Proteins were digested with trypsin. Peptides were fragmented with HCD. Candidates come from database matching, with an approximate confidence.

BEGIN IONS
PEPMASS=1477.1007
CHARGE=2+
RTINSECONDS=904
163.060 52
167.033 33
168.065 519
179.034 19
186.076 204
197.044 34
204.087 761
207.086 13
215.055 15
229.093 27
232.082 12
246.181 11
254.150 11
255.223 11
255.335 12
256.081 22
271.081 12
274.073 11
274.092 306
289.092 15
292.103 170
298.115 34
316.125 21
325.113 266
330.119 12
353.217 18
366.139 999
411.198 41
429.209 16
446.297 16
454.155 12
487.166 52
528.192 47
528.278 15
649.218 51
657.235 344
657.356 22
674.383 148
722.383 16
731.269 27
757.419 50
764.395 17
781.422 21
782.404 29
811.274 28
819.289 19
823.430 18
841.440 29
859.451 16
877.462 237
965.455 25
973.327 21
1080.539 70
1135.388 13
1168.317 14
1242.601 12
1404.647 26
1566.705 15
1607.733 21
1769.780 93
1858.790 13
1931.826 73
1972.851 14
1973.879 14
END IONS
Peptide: GGN[Glycan:HexNAc5Hex6NeuAc1]LSVK - good, 90%
PTMs: an N-glycan of composition HexNAc5Hex6NeuAc1 on N3; Intensity explained: 75%; Cleavages seen: 3 of 6; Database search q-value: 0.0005; Neutral mass: 2952.187 Da
Matched peaks: 168.065 is ox HexNAc-2H2O; 186.076 is ox HexNAc-H2O; 204.087 is ox HexNAc; 229.093 is b3; 246.181 is y2; 274.092 is ox NeuAc-H2O; 292.103 is ox NeuAc; 366.139 is ox HexHexNAc; 411.198 is b5-H2O; 429.209 is b5; 446.297 is y4; 528.192 is ox Hex2HexNAc; 528.278 is b6; 657.235 is ox HexHexNAcNeuAc; 674.383 is Y0; 877.462 is Y1; 1080.539 is Y2; 1242.601 is Y3; 1404.647 is Y4; 1566.705 is Y5